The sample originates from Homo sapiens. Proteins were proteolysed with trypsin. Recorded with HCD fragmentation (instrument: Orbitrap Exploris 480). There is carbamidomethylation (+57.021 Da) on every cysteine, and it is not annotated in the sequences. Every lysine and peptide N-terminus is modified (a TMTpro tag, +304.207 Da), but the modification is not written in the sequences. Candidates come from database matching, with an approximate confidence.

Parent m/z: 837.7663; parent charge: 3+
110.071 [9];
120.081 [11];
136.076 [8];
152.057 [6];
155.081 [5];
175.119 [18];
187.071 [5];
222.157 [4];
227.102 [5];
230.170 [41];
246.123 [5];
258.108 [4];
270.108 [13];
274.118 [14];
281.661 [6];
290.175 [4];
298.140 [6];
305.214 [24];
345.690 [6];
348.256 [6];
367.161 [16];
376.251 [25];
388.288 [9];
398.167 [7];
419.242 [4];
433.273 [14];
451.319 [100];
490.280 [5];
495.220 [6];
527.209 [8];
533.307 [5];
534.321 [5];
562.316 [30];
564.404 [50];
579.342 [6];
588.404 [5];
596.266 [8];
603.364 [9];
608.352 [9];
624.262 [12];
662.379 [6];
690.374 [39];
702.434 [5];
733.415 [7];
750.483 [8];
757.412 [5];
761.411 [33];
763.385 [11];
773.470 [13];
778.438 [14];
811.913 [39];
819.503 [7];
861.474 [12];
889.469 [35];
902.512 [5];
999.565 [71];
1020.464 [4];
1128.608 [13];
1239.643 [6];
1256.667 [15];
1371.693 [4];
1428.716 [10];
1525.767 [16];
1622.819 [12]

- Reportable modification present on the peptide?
  No reportable modification.

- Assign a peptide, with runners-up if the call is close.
  AGEQAQPPGDQEPEAVLAMLR (prob. 99%)

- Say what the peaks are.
  y1 (175.119); y3 (419.242); y4 (490.280); y5 (603.364); y6 (702.434); y7 (773.470); y8 (902.512); y9 (999.565); y10 (1128.608); y11 (1256.667); y12 (1371.693); y13 (1428.716); y14 (1525.767); y14++ (763.385); y15 (1622.819); y15++ (811.913); b1 (376.251); b2 (433.273); b3 (562.316); b4 (690.374); b5 (761.411); b6 (889.469); y11-NH3 (1239.643); a1 (348.256); a3 (534.321); a4 (662.379); a5 (733.415); a6 (861.474); int(PG) (155.081); int(GE) (187.071); int(EP) (227.102); int(EQ) (258.108); int(PGD) (270.108); int(PEA) (298.140); int(PPGD) (367.161); int(PGDQ) (398.167); int(PPGDQ) (495.220); int(PGDQE) (527.209); int(PPGDQE) (624.262); tag ion (305.214)

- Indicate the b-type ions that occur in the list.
  b1, b2, b3, b4, b5 and b6.

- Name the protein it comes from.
  Integrator complex assembly factor BRAT1 (BRAT1, Q6PJG6), residues 757 to 777.

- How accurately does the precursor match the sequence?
  Compared with the calculated m/z (837.7659), the error amounts to +0.4 ppm.